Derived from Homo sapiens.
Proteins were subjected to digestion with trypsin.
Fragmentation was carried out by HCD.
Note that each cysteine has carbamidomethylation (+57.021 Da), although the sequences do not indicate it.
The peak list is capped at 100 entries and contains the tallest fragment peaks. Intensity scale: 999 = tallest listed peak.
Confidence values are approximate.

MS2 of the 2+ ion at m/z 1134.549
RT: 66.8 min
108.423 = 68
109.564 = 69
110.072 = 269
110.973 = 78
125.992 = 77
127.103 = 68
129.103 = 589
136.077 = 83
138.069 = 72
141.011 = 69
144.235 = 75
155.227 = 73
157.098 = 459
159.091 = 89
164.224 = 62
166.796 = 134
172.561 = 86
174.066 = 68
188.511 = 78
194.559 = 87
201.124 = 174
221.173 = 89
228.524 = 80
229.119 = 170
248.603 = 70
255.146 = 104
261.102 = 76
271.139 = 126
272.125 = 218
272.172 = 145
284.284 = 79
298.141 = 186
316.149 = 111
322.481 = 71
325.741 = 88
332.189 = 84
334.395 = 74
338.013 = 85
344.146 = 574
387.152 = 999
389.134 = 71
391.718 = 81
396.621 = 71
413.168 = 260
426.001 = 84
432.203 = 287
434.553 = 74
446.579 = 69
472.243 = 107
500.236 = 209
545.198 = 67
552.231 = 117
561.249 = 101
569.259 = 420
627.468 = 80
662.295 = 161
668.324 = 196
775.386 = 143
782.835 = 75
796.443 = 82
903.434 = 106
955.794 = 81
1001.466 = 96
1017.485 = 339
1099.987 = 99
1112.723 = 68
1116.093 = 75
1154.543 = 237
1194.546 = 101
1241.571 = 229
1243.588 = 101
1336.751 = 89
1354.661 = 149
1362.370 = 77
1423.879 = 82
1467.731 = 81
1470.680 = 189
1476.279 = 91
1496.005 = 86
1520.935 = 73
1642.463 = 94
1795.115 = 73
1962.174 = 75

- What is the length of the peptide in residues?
  Residues: 19.

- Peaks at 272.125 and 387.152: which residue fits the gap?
  Here the gap is 115.027, a match for aspartate (D) with its residue mass of 115.027.

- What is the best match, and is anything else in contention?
  (carb)-LDDLSVLDLSHNQLTECPR (prob. 99%)

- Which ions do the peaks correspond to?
  110.07 (imm. H), 129.10 (a1), 157.10 (b1), 201.12 (LS internal), 229.12 (DL internal), 255.15 (y2-NH3), 272.13 (b2), 272.17 (y2), 298.14 (DLS-H2O internal), 316.15 (DLS internal), 344.15 (DDL internal), 387.15 (b3), 432.20 (y3), 472.24 (a4), 500.24 (b4), 561.25 (y4), 569.26 (b5-H2O), 662.30 (y5), 668.32 (b6-H2O), 775.39 (y6), 903.43 (y7), 1017.49 (y8), 1154.54 (y9), 1241.57 (y10), 1354.66 (y11)

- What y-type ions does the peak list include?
  y2, y3, y4, y5, y6, y7, y8, y9, y10 and y11.